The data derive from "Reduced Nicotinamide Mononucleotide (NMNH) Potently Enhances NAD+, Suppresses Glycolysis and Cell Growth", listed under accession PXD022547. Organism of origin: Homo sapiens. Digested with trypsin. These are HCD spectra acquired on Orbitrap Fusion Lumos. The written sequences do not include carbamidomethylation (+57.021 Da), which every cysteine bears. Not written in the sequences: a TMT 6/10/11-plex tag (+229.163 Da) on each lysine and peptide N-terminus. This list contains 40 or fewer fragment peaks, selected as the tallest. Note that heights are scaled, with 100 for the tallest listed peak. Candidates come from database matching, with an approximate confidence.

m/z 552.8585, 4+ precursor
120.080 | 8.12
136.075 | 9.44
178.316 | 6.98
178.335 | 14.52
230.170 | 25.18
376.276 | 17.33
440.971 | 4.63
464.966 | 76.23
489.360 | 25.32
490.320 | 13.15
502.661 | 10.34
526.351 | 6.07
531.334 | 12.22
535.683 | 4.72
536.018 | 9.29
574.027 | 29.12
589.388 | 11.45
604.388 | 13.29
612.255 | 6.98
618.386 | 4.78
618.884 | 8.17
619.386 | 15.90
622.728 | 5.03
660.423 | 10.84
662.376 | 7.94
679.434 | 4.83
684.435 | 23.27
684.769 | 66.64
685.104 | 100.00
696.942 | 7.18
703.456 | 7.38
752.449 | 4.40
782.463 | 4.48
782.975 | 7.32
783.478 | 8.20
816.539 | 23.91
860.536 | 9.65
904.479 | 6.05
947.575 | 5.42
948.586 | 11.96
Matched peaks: 376.276 (y1 +K) | 489.360 (y2 +I) | 604.388 (y3 +D) | 703.456 (y4 +V) | 816.539 (y5 +I) | 622.728 (y10 3+) | 696.942 (b6 2+) | 464.966 (b6 3+) | 502.661 (b7 3+ +I) | 535.683 (b8 3+ +V) | 860.536 (b9 2+ +D) | 574.027 (b9 3+) | 136.075 (imm(Y)) | 230.170 (tag ion)
ID: IYKKGDIVDIK - very high
Modified residues: only the fixed ones; Elemental formula: C92[13C]16H182N18[15N]4O25; Calculated monoisotopic mass: 2207.4065 Da; Share of listed intensity explained: 41%; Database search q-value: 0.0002; From protein: Large ribosomal subunit protein eL21 (RPL21, P46778); Location: 33-43; Organism: Homo sapiens; Order taken from the database: Y2-D6